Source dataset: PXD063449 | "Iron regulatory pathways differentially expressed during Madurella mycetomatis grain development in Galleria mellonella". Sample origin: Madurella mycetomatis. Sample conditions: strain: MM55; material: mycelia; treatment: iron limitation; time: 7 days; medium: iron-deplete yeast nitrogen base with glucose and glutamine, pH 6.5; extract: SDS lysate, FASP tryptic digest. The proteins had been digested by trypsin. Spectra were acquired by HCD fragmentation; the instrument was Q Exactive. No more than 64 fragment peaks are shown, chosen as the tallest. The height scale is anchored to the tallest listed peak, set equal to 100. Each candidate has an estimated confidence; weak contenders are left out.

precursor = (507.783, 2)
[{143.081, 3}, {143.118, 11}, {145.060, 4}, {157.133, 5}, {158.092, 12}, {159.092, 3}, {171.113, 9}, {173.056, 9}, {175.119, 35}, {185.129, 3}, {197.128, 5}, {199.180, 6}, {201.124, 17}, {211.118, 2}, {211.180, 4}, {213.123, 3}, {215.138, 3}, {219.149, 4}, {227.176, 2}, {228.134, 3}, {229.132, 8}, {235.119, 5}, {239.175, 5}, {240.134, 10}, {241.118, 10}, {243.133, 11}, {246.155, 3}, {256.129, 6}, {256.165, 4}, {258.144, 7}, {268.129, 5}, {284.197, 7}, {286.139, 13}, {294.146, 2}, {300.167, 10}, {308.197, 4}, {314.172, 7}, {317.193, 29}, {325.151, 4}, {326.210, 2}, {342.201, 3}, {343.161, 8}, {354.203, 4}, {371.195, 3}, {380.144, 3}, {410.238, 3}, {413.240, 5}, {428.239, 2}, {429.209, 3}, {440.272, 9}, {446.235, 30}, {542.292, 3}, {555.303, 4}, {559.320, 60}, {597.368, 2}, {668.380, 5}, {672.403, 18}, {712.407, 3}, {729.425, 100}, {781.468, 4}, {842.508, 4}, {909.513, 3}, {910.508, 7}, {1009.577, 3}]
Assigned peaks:
ion	m/z
int AA	143.08
int GL-CO	143.12
a2	145.06
y1-NH3	158.09
int GL	171.11
b2	173.06
y1	175.12
int LL-CO	199.18
int LE-CO	215.14
int LL	227.18
int GLG	228.13
y2-NH3	229.13
int LE	243.13
y2	246.16
a3	258.14
b3-H2O	268.13
int LGL	284.20
b3	286.14
y3-NH3	300.17
int LEA	314.17
y3	317.19
b4-H2O	325.15
b4	343.16
y8-NH3 2+	413.24
y4-NH3	429.21
y4	446.24
y5-NH3	542.29
y5	559.32
y6	672.40
y7	729.43
y8	842.51
Peptide matches:
  DGLGLLEAAR, 0.99
Modified residues: none | Molecular formula: C43H75N13O15 | Calculated mass: 1013.5506 Da | Explained intensity: 74% | Backbone bonds with an ion: 8 of 9 | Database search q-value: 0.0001 | Protein's organism: Madurella mycetomatis